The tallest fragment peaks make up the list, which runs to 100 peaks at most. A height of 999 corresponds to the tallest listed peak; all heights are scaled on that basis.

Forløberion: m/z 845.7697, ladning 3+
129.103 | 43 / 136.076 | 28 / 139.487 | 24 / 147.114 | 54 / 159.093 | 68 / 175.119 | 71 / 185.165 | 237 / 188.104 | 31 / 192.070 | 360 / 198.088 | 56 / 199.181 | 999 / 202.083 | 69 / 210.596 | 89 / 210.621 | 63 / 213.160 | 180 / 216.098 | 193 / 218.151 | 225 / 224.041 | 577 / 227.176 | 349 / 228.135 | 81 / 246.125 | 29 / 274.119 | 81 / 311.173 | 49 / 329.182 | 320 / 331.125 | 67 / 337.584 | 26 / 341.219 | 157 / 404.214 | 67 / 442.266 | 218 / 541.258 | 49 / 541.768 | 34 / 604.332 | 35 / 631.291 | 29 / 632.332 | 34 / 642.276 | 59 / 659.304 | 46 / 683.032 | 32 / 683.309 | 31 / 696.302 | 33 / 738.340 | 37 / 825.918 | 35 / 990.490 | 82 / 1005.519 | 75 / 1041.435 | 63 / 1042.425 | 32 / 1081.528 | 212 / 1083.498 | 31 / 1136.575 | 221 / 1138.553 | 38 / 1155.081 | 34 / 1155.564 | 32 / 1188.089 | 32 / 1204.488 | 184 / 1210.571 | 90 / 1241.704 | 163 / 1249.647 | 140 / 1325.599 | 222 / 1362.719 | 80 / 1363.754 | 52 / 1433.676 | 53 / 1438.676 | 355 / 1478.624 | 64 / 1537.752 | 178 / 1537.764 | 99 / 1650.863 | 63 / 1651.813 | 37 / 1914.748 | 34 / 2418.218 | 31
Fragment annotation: {"y1 +K": 147.114, "y2 +A": 218.151, "y4 +AD": 404.214, "y6 +LD": 632.332, "y10": 1081.528, "y11 +E": 1210.571, "y12 +D": 1325.599, "y13 +L": 1438.676, "y14 +V": 1537.752, "y15²⁺ +L": 825.918, "y21²⁺": 1155.081, "b2 +LI": 227.176, "b3 +N": 341.219, "y1-H2O": 129.103, "a2": 199.181, "internal TNL-H2O": 311.173, "internal TNL": 329.182, "internal NSE": 331.125, "internal TNLL": 442.266}
Possible identities:
#1 LINSETNLLVLDEPTNHLDADAK (prob. 0.99)
Calculated monoisotopic mass: 2534.2864 Da
Mass error: +0.3 ppm
Cleavages seen: 12 of 22
Protein match: Uncharacterized ABC transporter ATP-binding protein YfmM (yfmM, O34512)
Taxon: Bacillus subtilis
Measured neutral mass: 2534.287 Da
Stretches of unproven order: S4-L8, P14-H17, L18-D19, A20-D21

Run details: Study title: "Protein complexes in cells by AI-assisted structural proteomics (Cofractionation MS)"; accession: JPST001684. The sample originates from Bacillus subtilis subsp. subtilis str. 168. Recorded for this sample: strain: 168. Cleaved with trypsin. Instrument = Q Exactive.